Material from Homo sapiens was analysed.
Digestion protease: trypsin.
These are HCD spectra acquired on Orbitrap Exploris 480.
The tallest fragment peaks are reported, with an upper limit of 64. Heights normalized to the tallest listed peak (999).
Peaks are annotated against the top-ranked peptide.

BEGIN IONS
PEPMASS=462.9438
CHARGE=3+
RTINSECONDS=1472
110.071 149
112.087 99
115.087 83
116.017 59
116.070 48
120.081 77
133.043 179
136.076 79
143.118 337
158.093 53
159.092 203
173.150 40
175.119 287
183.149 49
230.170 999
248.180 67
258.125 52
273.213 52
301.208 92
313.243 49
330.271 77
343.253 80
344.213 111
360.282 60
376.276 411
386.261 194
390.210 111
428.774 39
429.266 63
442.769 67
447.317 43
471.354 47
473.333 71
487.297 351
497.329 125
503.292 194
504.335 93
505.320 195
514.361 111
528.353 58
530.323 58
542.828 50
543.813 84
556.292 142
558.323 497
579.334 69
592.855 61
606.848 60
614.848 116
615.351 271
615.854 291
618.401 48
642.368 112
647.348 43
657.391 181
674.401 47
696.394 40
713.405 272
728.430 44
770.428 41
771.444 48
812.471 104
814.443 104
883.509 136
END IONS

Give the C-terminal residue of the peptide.
Arginine, i.e. R.

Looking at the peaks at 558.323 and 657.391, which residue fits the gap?
The spacing comes out at 99.068. That corresponds to valine (V), residue mass 99.068.

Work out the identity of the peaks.
112.09 is imm(R-NH3) | 158.09 is y1-NH3 | 159.09 is imm(W) | 175.12 is y1 | 230.17 is whole tag | 273.21 is a1 | 301.21 is b1 | 390.21 is y3 | 442.77 is b6++ | 503.29 is y4 | 530.32 is a3 | 542.83 is b8++ | 543.81 is y9++ | 558.32 is b3 | 642.37 is y5-NH3 | 657.39 is b4 | 713.41 is y6-NH3 | 728.43 is b5 | 812.47 is y7-NH3 | 883.51 is y8-NH3

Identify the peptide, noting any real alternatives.
#1 (tmt)-AWAVARLSQR | 0.99

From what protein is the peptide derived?
Albumin (ALB, P02768), residues 237 to 246.

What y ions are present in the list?
y1, y3, y4 and y9.

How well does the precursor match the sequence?
The calculated m/z comes out at 462.9438, for an error of +0.1 ppm.

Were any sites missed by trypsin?
Yes, 1; the enzyme did not cut after R6.